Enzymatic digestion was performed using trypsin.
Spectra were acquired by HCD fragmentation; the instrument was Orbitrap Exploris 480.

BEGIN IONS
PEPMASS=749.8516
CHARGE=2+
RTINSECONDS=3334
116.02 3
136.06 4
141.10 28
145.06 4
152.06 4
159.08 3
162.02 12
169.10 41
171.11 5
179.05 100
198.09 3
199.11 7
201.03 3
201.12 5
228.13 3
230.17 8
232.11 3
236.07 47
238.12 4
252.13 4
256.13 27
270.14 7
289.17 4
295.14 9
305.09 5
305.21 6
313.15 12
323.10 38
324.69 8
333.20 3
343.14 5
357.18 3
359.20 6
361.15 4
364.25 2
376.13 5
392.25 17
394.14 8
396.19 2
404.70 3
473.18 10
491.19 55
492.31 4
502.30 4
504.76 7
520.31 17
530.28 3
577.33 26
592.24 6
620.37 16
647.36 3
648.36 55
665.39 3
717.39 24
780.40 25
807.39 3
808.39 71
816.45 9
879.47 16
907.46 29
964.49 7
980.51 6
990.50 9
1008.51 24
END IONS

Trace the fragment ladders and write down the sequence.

The precursor at m/z 749.8516 with charge 2+ has a neutral mass of 1497.689 Da.

Here is the y series, read from the C-terminus and starting from water plus a proton (19.018):
y1 179.05: +160.03 = C(+57.02)
y2 236.07: +57.02 = G
y3 323.10: +87.03 = S
y4 394.14: +71.04 = A
y5 491.19: +97.05 = P
y6 592.24: +101.05 = T
Intact peptide (MH+) less the final y ion: 906.46 = an unread stretch

b ions read from the N-terminal end; the starting point is a proton (1.007):
b1 392.25: +391.24 = S with the terminal +304.21
b2 520.31: +128.06 = Q
b3 577.33: +57.02 = G
b4 648.36: +71.03 = A
b5 808.39: +160.03 = C(+57.02)
b6 907.46: +99.07 = V
b7 1008.51: +101.05 = T

Answer: the peptide is (tmtpro)-SQGAC(cam)VTPASGC(cam), with calculated mass 1497.688 Da.

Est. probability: 99%
Fragment annotation:
y1 179.05
b5 808.39
y5 491.19
b4 648.36
y2 236.07
internal PA 169.10
y3 323.10
b6 907.46
internal PA-CO 141.10
internal PAS 256.13
b3 577.33
a5 780.40
b7 1008.51
b2 520.31
b1 392.25
a4 620.37
a6 879.47
internal PASG 313.15
y5-H2O 473.18
b7-H2O 990.50
y4 394.14
internal TPA 270.14
internal TP 199.11
y6 592.24
cleaved tag 305.21
a7 980.51
y3-H2O 305.09
internal TP-CO 171.11
y4-H2O 376.13
internal C(cam)VT-H2O 343.14
internal VT 201.12
internal PAS-H2O 238.12
internal C(cam)VT 361.15
internal TPA-H2O 252.13
internal SG 145.06
a2 492.31
b2-H2O 502.30
internal AS 159.08
internal TPAS 357.18
a1 364.25